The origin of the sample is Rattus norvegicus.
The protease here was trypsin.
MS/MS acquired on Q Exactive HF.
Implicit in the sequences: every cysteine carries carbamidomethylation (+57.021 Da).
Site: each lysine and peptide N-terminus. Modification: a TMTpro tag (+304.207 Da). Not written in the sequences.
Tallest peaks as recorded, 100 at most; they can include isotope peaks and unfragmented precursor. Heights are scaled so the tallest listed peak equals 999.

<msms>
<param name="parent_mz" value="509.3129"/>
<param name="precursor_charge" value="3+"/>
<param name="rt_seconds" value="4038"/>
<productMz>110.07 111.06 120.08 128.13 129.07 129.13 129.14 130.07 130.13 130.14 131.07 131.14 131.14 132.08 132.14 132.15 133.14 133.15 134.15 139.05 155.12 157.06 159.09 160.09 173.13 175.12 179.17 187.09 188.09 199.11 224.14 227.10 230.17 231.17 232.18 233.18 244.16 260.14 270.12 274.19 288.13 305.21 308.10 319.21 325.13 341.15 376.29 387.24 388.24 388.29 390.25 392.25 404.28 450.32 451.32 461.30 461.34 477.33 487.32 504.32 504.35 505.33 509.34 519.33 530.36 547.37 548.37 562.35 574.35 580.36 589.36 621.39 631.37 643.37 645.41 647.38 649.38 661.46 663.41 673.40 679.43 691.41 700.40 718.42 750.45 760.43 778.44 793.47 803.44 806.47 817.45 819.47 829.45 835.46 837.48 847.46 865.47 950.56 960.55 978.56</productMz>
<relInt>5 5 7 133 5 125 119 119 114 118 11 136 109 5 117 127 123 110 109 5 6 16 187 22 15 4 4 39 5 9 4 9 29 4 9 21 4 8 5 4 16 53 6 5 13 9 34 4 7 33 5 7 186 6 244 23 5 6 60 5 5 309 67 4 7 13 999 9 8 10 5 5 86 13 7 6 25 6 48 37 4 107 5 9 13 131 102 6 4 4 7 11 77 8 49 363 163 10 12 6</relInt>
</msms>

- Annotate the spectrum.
  y1 +K at 451.32 | y2 +P at 548.37 | y3 +I at 661.46 | b1 +V at 404.28 | b2 +T at 505.33 | b3 +W at 691.41 | b4 +S at 778.44 | b5 +S at 865.47 | b6 +I at 978.56 | y2-H2O at 530.36 | b2-H2O at 487.32 | b3-H2O at 673.40 | b4-H2O at 760.43 | b5-H2O at 847.46 | b6-H2O at 960.55 | a1 at 376.29 | a2 at 477.33 | a3 at 663.41 | a4 at 750.45 | a5 at 837.48 | a6 at 950.56 | internal-TW-CO at 260.14 | internal-TW-H2O at 270.12 | internal-TW at 288.13 | imm W at 159.09 | tag ion at 305.21 | tag reporter at 128.13 | tag reporter at 129.13 | tag reporter at 129.14 | tag reporter at 130.13 | tag reporter at 130.14 | tag reporter at 131.14 | tag reporter at 131.14 | tag reporter at 132.14 | tag reporter at 132.15 | tag reporter at 133.14 | tag reporter at 133.15 | tag reporter at 134.15 | imm W 13C at 160.09

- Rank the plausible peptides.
    VTWSSIPK (prob. 0.99)

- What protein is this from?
  Neural cell adhesion molecule L1-like protein (Chl1, M0RC17), residues 843 to 850.

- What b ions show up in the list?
  b1, b2, b3, b4, b5 and b6.